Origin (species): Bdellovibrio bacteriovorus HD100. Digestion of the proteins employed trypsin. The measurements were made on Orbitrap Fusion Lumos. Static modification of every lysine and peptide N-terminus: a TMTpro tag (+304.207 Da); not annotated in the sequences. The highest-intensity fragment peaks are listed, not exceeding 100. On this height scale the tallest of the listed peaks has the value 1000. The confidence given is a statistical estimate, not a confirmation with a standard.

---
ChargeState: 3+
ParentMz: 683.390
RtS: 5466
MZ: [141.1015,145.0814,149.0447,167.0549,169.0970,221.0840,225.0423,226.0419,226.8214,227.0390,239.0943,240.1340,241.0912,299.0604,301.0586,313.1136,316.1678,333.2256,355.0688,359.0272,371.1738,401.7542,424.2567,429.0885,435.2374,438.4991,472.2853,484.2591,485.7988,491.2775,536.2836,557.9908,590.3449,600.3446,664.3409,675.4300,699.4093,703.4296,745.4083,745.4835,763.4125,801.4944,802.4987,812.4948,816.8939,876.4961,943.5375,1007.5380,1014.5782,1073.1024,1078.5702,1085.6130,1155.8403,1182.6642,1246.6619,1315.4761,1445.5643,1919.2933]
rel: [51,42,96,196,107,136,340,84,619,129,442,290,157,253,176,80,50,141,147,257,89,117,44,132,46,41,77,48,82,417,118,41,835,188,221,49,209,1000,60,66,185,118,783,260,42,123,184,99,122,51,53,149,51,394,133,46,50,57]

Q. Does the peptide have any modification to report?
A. Yes, record oxidation on M15.

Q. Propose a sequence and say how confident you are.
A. {"ADVIVPAAMLVQTIM[Oxidation]R": "99%"}

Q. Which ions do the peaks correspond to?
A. PAA internal 240.1340 | AML internal 316.1678 | PAAM internal 371.1738 | y3 435.2374 | y4-64 472.2853 | PAAML internal 484.2591 | b2 491.2775 | y4 536.2836 | b3 590.3449 | y5-64 600.3446 | y5 664.3409 | a4 675.4300 | y6-64 699.4093 | b4 703.4296 | y6-18 745.4083 | y6 763.4125 | b5 802.4987 | y7-64 812.4948 | y7 876.4961 | y8-64 943.5375 | y8 1007.5380 | y9-64 1014.5782 | y9 1078.5702 | y10-64 1085.6130 | y11-64 1182.6642 | y11 1246.6619

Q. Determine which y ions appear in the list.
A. y3, y4, y5, y6, y7, y8, y9 and y11.

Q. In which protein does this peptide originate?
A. Ppx/GppA phosphatase N-terminal domain-containing protein (B9G79_13535, A0A1Z3NAN8), residues 280 to 295.

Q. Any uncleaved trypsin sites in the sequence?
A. None.